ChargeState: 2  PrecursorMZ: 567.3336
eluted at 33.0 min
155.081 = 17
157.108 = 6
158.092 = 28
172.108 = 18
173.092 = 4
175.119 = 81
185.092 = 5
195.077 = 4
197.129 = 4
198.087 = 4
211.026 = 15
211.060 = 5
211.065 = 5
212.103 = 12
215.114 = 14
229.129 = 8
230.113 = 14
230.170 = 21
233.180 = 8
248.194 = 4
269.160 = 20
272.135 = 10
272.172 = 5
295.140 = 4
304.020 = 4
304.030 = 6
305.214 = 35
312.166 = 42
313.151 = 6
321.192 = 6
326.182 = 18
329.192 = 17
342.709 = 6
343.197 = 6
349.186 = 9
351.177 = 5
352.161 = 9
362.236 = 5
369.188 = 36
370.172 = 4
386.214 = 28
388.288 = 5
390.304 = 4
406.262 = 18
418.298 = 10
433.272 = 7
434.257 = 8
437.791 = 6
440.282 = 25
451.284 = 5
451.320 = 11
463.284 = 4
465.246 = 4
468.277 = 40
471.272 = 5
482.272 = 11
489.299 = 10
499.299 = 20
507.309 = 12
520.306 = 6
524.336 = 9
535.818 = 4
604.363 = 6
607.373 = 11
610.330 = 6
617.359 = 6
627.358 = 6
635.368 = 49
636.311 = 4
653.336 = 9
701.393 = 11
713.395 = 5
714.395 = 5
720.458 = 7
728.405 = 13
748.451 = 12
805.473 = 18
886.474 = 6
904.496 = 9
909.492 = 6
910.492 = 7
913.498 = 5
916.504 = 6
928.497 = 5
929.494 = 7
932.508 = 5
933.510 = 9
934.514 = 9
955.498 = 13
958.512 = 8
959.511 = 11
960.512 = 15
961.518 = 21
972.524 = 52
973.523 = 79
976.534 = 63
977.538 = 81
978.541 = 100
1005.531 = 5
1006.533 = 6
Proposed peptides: {"[TMTpro]-TTQLGPGR": 0.99}
Modified residues: a TMTpro tag on the N-terminus | Molecular formula: C42[13C]7H85N13[15N]2O15 | Theoretical neutral mass: 1132.6525 Da | Precursor error: +0.1 ppm | Share of listed intensity explained: 34% | Neutral mass: 1132.653 Da | Order not fixed by the main ion series: P6-G7
Peak labels:
- 175.119: y(1)
- 635.368: b(3)
- 312.166: y(3)-NH3
- 369.188: y(4)-NH3
- 305.214: cleaved tag
- 158.092: y(1)-NH3
- 386.214: y(4)
- 499.299: y(5)
- 805.473: b(5)
- 406.262: b(1)
- 329.192: y(3)
- 215.114: y(2)-NH3
- 728.405: y(7)
- 748.451: b(4)
- 507.309: b(2)
- 212.103: int. GPG
- 607.373: a(3)
- 482.272: y(5)-NH3
- 489.299: b(2)-H2O
- 720.458: a(4)
- 610.330: y(6)-NH3
- 157.108: y(1)-H2O
- 617.359: b(3)-H2O
- 627.358: y(6)
- 343.197: int. TQL

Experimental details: The sample was sourced from Rattus norvegicus. enzyme=trypsin. Acquisition: HCD on Q Exactive HF.